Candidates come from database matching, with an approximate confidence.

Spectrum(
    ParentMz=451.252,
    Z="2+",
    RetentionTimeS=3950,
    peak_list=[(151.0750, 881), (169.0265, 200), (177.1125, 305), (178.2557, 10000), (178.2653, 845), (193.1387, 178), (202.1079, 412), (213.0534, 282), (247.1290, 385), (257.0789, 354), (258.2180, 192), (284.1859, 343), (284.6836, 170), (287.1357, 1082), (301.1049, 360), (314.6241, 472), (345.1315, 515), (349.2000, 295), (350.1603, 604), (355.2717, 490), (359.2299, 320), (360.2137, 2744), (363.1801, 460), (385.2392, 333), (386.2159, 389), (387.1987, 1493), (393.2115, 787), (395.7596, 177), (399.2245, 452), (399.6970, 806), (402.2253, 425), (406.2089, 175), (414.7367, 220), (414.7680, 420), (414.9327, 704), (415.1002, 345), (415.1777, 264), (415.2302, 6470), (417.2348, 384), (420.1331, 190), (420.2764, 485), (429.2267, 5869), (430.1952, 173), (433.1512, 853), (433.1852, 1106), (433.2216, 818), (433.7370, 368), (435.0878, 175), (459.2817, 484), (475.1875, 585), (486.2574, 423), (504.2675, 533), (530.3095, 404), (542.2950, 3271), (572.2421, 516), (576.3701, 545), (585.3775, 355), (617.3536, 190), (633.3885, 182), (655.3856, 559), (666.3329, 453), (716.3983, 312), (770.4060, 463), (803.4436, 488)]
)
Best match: GQVSAVLDI
Estimated confidence: 0.99
PTMs: none
Formula: C39H68N10O14
Explained intensity: 14%
Cleavages seen: 5 of 8
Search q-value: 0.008
From protein: Zinc finger and BTB domain-containing protein 37 (ZBTB37, Q5TC79)
Species: Homo sapiens
Measured neutral mass: 900.489 Da
Ions assigned: [(247.1290, "y2"), (360.2137, "y3"), (459.2817, "y4"), (617.3536, "y6"), (542.2950, "b6"), (770.4060, "b8")]

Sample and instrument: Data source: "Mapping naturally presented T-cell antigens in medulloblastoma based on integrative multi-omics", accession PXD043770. In terms of species, the sample is from Homo sapiens. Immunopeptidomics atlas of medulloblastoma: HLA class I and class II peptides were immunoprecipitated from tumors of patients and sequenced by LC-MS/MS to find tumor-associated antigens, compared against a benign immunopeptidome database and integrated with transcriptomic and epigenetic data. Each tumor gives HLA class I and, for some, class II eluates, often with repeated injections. No protease step here; the peptides were measured undigested. The fragmentation method was CID, and the measurements were made on Orbitrap Fusion Lumos.